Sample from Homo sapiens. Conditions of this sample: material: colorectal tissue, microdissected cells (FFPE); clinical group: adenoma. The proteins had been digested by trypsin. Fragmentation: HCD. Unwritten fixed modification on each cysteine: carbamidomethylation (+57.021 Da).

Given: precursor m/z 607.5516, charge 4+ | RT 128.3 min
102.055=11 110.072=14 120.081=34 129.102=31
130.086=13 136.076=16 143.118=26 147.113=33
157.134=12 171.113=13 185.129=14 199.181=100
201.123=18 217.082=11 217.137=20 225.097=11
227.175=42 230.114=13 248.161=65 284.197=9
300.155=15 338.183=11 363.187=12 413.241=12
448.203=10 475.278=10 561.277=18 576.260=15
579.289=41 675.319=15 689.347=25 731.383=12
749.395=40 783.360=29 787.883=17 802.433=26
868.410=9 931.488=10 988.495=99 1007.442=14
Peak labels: 147.11 -> y1, 248.16 -> y2, 363.19 -> y3, 1007.44 -> y9, 675.32 -> y12++, 783.36 -> y14++, 868.41 -> y16++, 225.10 -> b2, 338.18 -> b3, 579.29 -> b6, 749.40 -> b8, 129.10 -> y1-H2O, 130.09 -> y1-NH3, 561.28 -> b6-H2O, 731.38 -> b8-H2O, 143.12 -> int. GL-CO, 171.11 -> int. GL, 201.12 -> int. SL, 217.08 -> int. SE, 230.11 -> int. TQ, 284.20 -> int. LGL, 102.06 -> imm. E, 110.07 -> imm. H, 120.08 -> imm. F
Leading candidate: HSLPSGLGLSETQITSHGFDN[+0.9840]TK
P(correct): 99%
Alternatives: none
PTMs: deamidation on N21; Chemical formula: C104H163N29O38; Theoretical neutral mass: 2426.1714 Da; Precursor error: +2.4 ppm; Protein match: Arfaptin-1 (ARFIP1, P53367); Protein positions: 35-57; Organism: Homo sapiens; Measured neutral mass: 2426.177 Da